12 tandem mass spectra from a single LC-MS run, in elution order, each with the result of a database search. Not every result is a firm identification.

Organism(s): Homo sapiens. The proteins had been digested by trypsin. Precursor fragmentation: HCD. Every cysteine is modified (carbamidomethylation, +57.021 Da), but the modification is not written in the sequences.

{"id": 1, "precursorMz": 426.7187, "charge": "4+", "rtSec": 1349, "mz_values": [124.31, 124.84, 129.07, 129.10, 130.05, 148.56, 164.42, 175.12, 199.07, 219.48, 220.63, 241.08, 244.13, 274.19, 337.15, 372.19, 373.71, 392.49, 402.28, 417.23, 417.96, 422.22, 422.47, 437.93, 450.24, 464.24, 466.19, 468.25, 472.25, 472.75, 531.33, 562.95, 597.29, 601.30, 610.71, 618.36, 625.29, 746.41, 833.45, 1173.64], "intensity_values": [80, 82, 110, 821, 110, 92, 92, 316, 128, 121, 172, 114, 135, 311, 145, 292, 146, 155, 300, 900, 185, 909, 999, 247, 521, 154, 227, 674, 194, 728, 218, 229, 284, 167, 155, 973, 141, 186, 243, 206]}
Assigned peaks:
m/z 175.12: y(1)
m/z 274.19: y(2)
m/z 402.28: y(3)
m/z 531.33: y(4)
m/z 618.36: y(5)
m/z 746.41: y(6)
m/z 373.71: y(6)²⁺
m/z 833.45: y(7)
m/z 417.23: y(7)²⁺
m/z 372.19: b(3)
m/z 472.25: y(8)-H2O²⁺
m/z 472.75: y(8)-NH3²⁺
m/z 601.30: y(10)-H2O²⁺
m/z 468.25: b(4)-NH3
m/z 597.29: b(5)-NH3
m/z 422.22: parent-H2O⁴⁺
m/z 422.47: parent-NH3⁴⁺
m/z 244.13: int DK
Matches: {"QDKIEEQSQSEKVR": "firm, 99%"}
Elemental formula: C69H118N22O28; Bond coverage: 8 of 13; Residues the ladder does not order: Q1-K3, I4-Q7

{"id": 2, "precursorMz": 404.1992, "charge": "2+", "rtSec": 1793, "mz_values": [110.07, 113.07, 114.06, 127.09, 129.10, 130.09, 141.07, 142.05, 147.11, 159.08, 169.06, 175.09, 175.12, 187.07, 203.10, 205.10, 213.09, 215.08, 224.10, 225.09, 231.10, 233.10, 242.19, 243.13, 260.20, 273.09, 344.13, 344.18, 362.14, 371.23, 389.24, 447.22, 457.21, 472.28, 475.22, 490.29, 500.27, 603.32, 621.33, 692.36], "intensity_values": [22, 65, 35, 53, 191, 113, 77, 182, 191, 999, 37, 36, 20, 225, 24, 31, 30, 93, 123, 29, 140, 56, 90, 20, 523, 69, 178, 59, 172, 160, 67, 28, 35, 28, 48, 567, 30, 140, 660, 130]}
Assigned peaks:
m/z 147.11: y(1)
m/z 260.20: y(2)
m/z 389.24: y(3)
m/z 490.29: y(4)
m/z 621.33: y(5)
m/z 692.36: y(6)
m/z 187.07: b(2)
m/z 129.10: y(1)-H2O
m/z 130.09: y(1)-NH3
m/z 242.19: y(2)-H2O
m/z 371.23: y(3)-H2O
m/z 472.28: y(4)-H2O
m/z 603.32: y(5)-H2O
m/z 169.06: b(2)-H2O
m/z 159.08: a(2)
m/z 203.10: int TE-CO
m/z 205.10: int MT-CO
m/z 213.09: int TE-H2O
m/z 215.08: int MT-H2O
m/z 231.10: int TE
m/z 233.10: int MT
m/z 243.13: int EL
m/z 344.13: int MTE-H2O
m/z 344.18: int TEL
m/z 362.14: int MTE
m/z 475.22: int MTEL
Matches: {"N[+0.9840]AMTELK": "firm, 99%"}
Elemental formula: C33H58N8O13S; Bond coverage: 6 of 6; Residues the ladder does not order: none

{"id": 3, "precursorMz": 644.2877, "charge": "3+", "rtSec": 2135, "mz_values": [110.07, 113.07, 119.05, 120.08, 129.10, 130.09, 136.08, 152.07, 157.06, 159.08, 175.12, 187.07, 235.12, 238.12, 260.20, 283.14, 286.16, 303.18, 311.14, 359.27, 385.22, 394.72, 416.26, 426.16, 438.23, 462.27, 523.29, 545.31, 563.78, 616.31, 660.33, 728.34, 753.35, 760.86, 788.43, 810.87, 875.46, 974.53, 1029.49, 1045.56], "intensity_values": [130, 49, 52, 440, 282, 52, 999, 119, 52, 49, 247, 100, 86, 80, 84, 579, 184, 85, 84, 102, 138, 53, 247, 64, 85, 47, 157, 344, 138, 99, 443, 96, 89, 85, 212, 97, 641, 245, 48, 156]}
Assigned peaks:
m/z 175.12: y(1)
m/z 303.18: y(2)
m/z 416.26: y(3)
m/z 545.31: y(4)
m/z 660.33: y(5)
m/z 788.43: y(6)
m/z 394.72: y(6)²⁺
m/z 875.46: y(7)
m/z 438.23: y(7)²⁺
m/z 974.53: y(8)
m/z 1045.56: y(9)
m/z 523.29: y(9)²⁺
m/z 616.31: y(11)²⁺
m/z 159.08: int DA-CO
m/z 187.07: int DA
m/z 120.08: immonium F
m/z 136.08: immonium Y
Matches: {"[+43.0058]-YFDACADAVSKDELQR": "good, 90%"}
Elemental formula: C81H123N23O30S; Bond coverage: 10 of 15; Residues the ladder does not order: Y1-C5, A6-D7

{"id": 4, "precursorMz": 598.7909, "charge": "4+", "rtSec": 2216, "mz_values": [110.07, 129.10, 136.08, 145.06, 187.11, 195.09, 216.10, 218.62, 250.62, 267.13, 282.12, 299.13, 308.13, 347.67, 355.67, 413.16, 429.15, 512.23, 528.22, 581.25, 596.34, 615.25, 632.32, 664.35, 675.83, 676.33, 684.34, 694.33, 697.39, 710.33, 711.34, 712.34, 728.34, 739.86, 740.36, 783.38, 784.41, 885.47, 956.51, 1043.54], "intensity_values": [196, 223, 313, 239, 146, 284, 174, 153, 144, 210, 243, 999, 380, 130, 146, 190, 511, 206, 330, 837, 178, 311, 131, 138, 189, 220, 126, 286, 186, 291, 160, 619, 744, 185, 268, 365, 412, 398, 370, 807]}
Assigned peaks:
m/z 596.34: y(5)
m/z 697.39: y(6)
m/z 784.41: y(7)
m/z 885.47: y(8)
m/z 956.51: y(9)
m/z 1043.54: y(10)
m/z 632.32: y(12)²⁺
m/z 675.83: y(13)²⁺
m/z 739.86: y(15)²⁺
m/z 783.38: y(16)²⁺
m/z 195.09: b(2)
m/z 282.12: b(3)
m/z 429.15: b(4)
m/z 528.22: b(5)
m/z 615.25: b(6)
m/z 308.13: b(6)²⁺
m/z 728.34: b(7)
m/z 129.10: y(1)-H2O
m/z 299.13: b(6)-H2O²⁺
m/z 664.35: b(7)-CH4SO
m/z 710.33: b(7)-H2O
m/z 355.67: b(7)-H2O²⁺
m/z 145.06: int GS
m/z 187.11: int VS
m/z 216.10: int SGA
m/z 110.07: immonium H
m/z 136.08: immonium Y
m/z 676.33: y(13)²⁺ M+1
m/z 740.36: y(15)²⁺ M+1
Matches: {"HGSM[+15.9949]VSLVSGASGYSATSTSSFKK": "firm, 99%"}
Elemental formula: C101H162N28O37S; Bond coverage: 16 of 23; Residues the ladder does not order: H1-G2, G10-A11, G13-Y14, S20-K24

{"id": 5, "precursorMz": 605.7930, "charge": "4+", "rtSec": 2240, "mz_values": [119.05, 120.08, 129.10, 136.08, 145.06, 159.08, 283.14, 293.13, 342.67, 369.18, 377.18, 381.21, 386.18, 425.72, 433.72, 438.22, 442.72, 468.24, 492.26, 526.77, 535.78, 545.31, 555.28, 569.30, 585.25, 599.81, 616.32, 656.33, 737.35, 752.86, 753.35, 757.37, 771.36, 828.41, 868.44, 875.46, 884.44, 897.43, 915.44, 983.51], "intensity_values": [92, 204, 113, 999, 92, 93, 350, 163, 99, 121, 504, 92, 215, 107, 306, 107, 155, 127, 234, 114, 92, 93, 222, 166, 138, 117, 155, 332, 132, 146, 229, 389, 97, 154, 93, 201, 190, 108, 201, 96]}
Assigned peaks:
m/z 381.21: y(3)
m/z 468.24: y(4)
m/z 569.30: y(5)
m/z 656.33: y(6)
m/z 757.37: y(7)
m/z 828.41: y(8)
m/z 915.44: y(9)
m/z 438.22: b(4)
m/z 585.25: b(5)
m/z 293.13: b(5)²⁺
m/z 342.67: b(6)²⁺
m/z 771.36: b(7)
m/z 386.18: b(7)²⁺
m/z 884.44: b(8)
m/z 442.72: b(8)²⁺
m/z 983.51: b(9)
m/z 492.26: b(9)²⁺
m/z 535.78: b(10)²⁺
m/z 599.81: b(12)²⁺
m/z 753.35: b(15)²⁺
m/z 129.10: y(1)-H2O
m/z 897.43: y(9)-H2O
m/z 377.18: b(7)-H2O²⁺
m/z 433.72: b(8)-H2O²⁺
m/z 526.77: b(10)-H2O²⁺
m/z 555.28: b(11)-H2O²⁺
m/z 145.06: int GS
m/z 159.08: int AS
m/z 120.08: immonium F
m/z 136.08: immonium Y
Matches: {"RHGSM[+15.9949]VSLVSGASGYSATSTSSFK": "firm, 99%"}
Elemental formula: C101H162N30O37S; Bond coverage: 15 of 23; Residues the ladder does not order: R1-S4, G11-A12, S13-Y15, S22-K24

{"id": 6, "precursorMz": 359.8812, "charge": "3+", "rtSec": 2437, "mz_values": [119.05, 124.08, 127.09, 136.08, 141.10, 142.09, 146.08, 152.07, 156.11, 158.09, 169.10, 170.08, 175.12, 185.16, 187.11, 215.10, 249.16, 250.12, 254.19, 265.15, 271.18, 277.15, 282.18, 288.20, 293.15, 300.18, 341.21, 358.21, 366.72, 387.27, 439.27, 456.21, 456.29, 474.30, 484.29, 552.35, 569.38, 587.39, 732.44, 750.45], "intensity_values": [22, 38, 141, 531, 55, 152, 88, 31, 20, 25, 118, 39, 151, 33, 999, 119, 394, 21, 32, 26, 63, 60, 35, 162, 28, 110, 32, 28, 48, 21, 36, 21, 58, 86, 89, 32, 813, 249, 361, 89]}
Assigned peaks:
m/z 175.12: y(1)
m/z 288.20: y(2)
m/z 387.27: y(3)
m/z 474.30: y(4)
m/z 587.39: y(5)
m/z 750.45: y(6)
m/z 215.10: b(2)
m/z 158.09: y(1)-NH3
m/z 271.18: y(2)-NH3
m/z 456.29: y(4)-H2O
m/z 569.38: y(5)-H2O
m/z 732.44: y(6)-H2O
m/z 366.72: y(6)-H2O²⁺
m/z 187.11: a(2)
m/z 249.16: int LY-CO
m/z 277.15: int LY
m/z 136.08: immonium Y
Matches: {"DVLYLSVIR": "firm, 99%"}
Elemental formula: C50H84N12O14; Bond coverage: 7 of 8; Residues the ladder does not order: D1-V2

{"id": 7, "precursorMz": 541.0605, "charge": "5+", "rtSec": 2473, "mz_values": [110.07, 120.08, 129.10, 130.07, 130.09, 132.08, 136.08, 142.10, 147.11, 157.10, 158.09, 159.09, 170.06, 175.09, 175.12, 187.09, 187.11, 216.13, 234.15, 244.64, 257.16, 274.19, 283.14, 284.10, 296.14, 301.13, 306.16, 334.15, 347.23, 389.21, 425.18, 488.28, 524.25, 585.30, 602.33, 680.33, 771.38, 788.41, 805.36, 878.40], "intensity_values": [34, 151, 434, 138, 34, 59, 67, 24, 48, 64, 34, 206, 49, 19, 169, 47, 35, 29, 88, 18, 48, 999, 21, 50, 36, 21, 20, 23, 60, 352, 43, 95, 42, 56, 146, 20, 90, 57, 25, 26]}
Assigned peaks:
m/z 175.12: y(1)
m/z 274.19: y(2)
m/z 389.21: y(3)
m/z 488.28: y(4)
m/z 244.64: y(4)²⁺
m/z 602.33: y(5)
m/z 788.41: y(6)
m/z 158.09: y(1)-NH3
m/z 257.16: y(2)-NH3
m/z 585.30: y(5)-NH3
m/z 771.38: y(6)-NH3
m/z 334.15: b(3)-H2O
m/z 187.11: a(2)
m/z 129.10: int GV-CO
m/z 157.10: int GV
m/z 296.14: int TGH
m/z 301.13: int WN
m/z 425.18: int NYF
m/z 110.07: immonium H
m/z 120.08: immonium F
m/z 136.08: immonium Y
m/z 159.09: immonium W
Matches: {"[+42.0106]-ATHAVKGVTGHEVCNYFWNVDVR": "good, 90%"}
Elemental formula: C120H177N35O35S; Bond coverage: 6 of 22; Residues the ladder does not order: A1-F17

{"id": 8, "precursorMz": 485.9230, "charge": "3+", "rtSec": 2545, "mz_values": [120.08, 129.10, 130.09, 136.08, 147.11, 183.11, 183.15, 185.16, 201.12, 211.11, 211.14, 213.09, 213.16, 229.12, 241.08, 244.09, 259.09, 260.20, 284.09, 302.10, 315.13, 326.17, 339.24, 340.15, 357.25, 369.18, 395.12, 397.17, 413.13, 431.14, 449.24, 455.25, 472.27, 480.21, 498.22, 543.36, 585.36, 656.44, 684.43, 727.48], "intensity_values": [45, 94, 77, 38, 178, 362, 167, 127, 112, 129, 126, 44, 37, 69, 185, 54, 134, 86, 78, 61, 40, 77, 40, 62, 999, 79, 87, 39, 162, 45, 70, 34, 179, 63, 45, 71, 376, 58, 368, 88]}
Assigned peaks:
m/z 147.11: y(1)
m/z 260.20: y(2)
m/z 357.25: y(3)
m/z 472.27: y(4)
m/z 585.36: y(5)
m/z 684.43: y(6)
m/z 229.12: b(2)
m/z 129.10: y(1)-H2O
m/z 130.09: y(1)-NH3
m/z 339.24: y(3)-H2O
m/z 455.25: y(4)-NH3
m/z 211.11: b(2)-H2O
m/z 340.15: b(3)-H2O
m/z 201.12: a(2)
m/z 183.15: int PL-CO
m/z 185.16: int IV-CO
m/z 211.14: int PL
m/z 213.09: int DP
m/z 213.16: int IV
m/z 241.08: int EE-H2O
m/z 259.09: int EE
m/z 284.09: int EN[+0.9840]G-H2O
m/z 302.10: int EN[+0.9840]G
m/z 326.17: int LDP
m/z 431.14: int EEN[+0.9840]G
Matches: {"EVEEN[+0.9840]GIVLDPLK": "firm, 99%"}
Elemental formula: C64H106N14O24; Bond coverage: 7 of 12; Residues the ladder does not order: E1-V2, E3-I7

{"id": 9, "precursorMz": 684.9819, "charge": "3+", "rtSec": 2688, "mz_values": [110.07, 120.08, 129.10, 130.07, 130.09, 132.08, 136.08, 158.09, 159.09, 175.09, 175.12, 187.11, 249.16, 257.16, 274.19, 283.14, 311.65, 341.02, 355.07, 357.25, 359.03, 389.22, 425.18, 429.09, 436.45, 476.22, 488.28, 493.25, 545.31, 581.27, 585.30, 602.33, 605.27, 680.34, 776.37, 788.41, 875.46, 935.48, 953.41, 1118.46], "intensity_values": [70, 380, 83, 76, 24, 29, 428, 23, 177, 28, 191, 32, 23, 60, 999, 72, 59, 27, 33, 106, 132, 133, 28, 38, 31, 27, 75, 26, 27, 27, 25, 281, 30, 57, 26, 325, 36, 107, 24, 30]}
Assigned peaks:
m/z 175.12: y(1)
m/z 274.19: y(2)
m/z 389.22: y(3)
m/z 488.28: y(4)
m/z 602.33: y(5)
m/z 788.41: y(6)
m/z 935.48: y(7)
m/z 581.27: b(6)
m/z 680.34: b(7)
m/z 1118.46: b(10)
m/z 158.09: y(1)-NH3
m/z 257.16: y(2)-NH3
m/z 585.30: y(5)-NH3
m/z 129.10: a(2)
m/z 425.18: int TGHE
m/z 110.07: immonium H
m/z 120.08: immonium F
m/z 136.08: immonium Y
m/z 159.09: immonium W
Matches: {"GVTGHEVCN[+0.9840]YFWNVDVR": "fair, 80%", "GVTGHEVCNYFWNVDVR via the M+1 peak": "speculative, 15%"}

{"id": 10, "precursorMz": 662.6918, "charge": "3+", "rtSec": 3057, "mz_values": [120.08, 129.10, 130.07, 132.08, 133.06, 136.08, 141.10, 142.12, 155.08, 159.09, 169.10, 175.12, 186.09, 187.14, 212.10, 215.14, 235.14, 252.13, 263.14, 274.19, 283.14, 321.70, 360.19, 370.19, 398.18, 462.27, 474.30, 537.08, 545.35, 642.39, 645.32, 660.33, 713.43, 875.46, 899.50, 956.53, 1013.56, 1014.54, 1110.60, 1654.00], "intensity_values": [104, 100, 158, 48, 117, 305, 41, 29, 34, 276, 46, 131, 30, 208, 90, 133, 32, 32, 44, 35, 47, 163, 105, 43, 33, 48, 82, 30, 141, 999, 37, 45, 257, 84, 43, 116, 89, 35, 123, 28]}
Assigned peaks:
m/z 175.12: y(1)
m/z 474.30: y(4)
m/z 545.35: y(5)
m/z 642.39: y(6)
m/z 321.70: y(6)²⁺
m/z 713.43: y(7)
m/z 899.50: y(8)
m/z 956.53: y(9)
m/z 1013.56: y(10)
m/z 1110.60: y(11)
m/z 215.14: b(2)
m/z 875.46: b(8)
m/z 360.19: b(3)-H2O
m/z 645.32: b(6)-NH3
m/z 187.14: a(2)
m/z 141.10: int AP-CO
m/z 155.08: int PG
m/z 169.10: int AP
m/z 186.09: int AN
m/z 212.10: int NP
m/z 235.14: int YV-CO
m/z 263.14: int YV
m/z 398.18: int PGGW
m/z 136.08: immonium Y
m/z 159.09: immonium W
Matches: {"ITYVANVNPGGWAPASVLR via the M+1 peak": "good, 90%"}
Elemental formula: C91H141N25O25; Bond coverage: 10 of 18; Residues the ladder does not order: I1-T2, Y3-N8, S16-L18

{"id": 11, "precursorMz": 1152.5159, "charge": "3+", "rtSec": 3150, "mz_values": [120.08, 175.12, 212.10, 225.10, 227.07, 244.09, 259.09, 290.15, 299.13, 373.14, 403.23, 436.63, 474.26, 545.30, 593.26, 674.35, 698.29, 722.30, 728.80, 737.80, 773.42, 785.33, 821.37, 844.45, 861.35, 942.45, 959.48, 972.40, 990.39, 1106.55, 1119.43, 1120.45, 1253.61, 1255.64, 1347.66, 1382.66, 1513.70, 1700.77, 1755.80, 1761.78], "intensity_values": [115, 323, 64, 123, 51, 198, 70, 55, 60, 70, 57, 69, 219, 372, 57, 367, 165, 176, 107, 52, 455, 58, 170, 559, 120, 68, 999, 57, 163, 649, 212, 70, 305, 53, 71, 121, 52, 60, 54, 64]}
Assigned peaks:
m/z 175.12: y(1)
m/z 290.15: y(2)
m/z 403.23: y(3)
m/z 474.26: y(4)
m/z 545.30: y(5)
m/z 674.35: y(6)
m/z 773.42: y(7)
m/z 844.45: y(8)
m/z 959.48: y(9)
m/z 1106.55: y(10)
m/z 1253.61: y(11)
m/z 1382.66: y(12)
m/z 1513.70: y(27)²⁺
m/z 225.10: b(2)
m/z 698.29: b(7)
m/z 861.35: b(8)
m/z 990.39: b(9)
m/z 1119.43: b(10)
m/z 737.80: b(14)²⁺
m/z 1700.77: b(16)
m/z 942.45: y(9)-NH3
m/z 972.40: b(9)-H2O
m/z 728.80: b(14)-H2O²⁺
m/z 785.33: b(15)-H2O²⁺
m/z 212.10: int PN
m/z 244.09: int NE
m/z 259.09: int EE
m/z 299.13: int PNS
m/z 373.14: int NEE
m/z 120.08: immonium F
Matches: {"SHFGGPDYEEGPNSLINEEEFFDAVEAALDR via the M+1 peak": "good, 90%"}
Elemental formula: C152H216N38O55; Bond coverage: 20 of 30; Residues the ladder does not order: S1-H2, F3-G4, G5-D7, G11-S14, N17-E19

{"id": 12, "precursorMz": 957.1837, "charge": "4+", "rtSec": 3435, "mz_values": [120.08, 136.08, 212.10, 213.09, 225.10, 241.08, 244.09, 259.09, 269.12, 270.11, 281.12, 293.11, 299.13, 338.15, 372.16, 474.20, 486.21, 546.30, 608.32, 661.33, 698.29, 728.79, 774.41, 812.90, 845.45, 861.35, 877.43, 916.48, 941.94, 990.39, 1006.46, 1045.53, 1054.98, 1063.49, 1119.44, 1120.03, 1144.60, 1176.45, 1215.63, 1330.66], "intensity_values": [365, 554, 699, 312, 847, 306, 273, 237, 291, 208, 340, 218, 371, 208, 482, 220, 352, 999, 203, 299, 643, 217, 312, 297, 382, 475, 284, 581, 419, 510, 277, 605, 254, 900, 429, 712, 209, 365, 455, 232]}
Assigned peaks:
m/z 546.30: y(4)
m/z 661.33: y(5)
m/z 774.41: y(6)
m/z 845.45: y(7)
m/z 916.48: y(8)
m/z 1045.53: y(9)
m/z 1144.60: y(10)
m/z 1215.63: y(11)
m/z 608.32: y(11)²⁺
m/z 1330.66: y(12)
m/z 812.90: y(14)²⁺
m/z 877.43: y(15)²⁺
m/z 941.94: y(16)²⁺
m/z 1006.46: y(17)²⁺
m/z 1063.49: y(18)²⁺
m/z 1120.03: y(19)²⁺
m/z 225.10: b(2)
m/z 372.16: b(3)
m/z 486.21: b(5)
m/z 698.29: b(7)
m/z 861.35: b(8)
m/z 990.39: b(9)
m/z 1119.44: b(10)
m/z 1054.98: y(18)-NH3²⁺
m/z 728.79: b(14)-H2O²⁺
m/z 212.10: int PN
m/z 213.09: int PD
m/z 241.08: int EE-H2O
m/z 244.09: int NE
m/z 259.09: int EE
m/z 269.12: int GPN
m/z 270.11: int GPD
m/z 281.12: int PNS-H2O
m/z 293.11: int YE
m/z 299.13: int PNS
m/z 120.08: immonium F
m/z 136.08: immonium Y
Matches: {"SHFGGPDYEEGPNSLINEEEFFDAVEAALDRQDK": "firm, 99%"}
Elemental formula: C167H241N43O61; Bond coverage: 22 of 33; Residues the ladder does not order: S1-H2, P6-D7, G11-L15, R31-K34